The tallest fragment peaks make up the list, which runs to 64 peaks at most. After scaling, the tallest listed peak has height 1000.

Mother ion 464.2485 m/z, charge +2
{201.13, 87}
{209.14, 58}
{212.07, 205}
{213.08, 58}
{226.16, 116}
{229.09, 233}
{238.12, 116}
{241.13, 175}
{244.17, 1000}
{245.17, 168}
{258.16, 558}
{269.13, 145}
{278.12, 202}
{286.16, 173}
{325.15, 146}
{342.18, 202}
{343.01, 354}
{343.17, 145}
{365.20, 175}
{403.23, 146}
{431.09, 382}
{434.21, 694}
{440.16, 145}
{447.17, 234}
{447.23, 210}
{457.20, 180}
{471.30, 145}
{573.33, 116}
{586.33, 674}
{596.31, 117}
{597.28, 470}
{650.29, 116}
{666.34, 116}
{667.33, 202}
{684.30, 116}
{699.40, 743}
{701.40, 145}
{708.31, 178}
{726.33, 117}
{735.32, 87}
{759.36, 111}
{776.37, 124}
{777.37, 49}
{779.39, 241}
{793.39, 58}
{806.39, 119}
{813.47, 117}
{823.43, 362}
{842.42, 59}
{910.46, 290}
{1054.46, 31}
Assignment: NNIDNIPK
Match confidence: 98%
Modifications: none; Formula: C39H66N12O14; Theoretical neutral mass: 926.4821 Da; Precursor error: +0.3 ppm; Cleavages seen: 5 of 7; Order taken from the database: N5-I6, P7-K8
Peak identities: b2-NH3 = 212.07, b2 = 229.09, y2 = 244.17, b3-NH3 = 325.15, b3 = 342.18, b4 = 457.20, y4 = 471.30, y5 = 586.33, y6 = 699.40, y7 = 813.47

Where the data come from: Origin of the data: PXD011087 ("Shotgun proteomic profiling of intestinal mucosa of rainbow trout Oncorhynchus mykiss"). The sample is from Oncorhynchus mykiss. Sample conditions: material: posterior intestinal mucosa; treatment: mock exposure (sterile tryptic soya broth); time: 3 days post exposure; extract: FASP tryptic digest. For digestion, trypsin was used. Mass spectrometer used: TripleTOF 5600.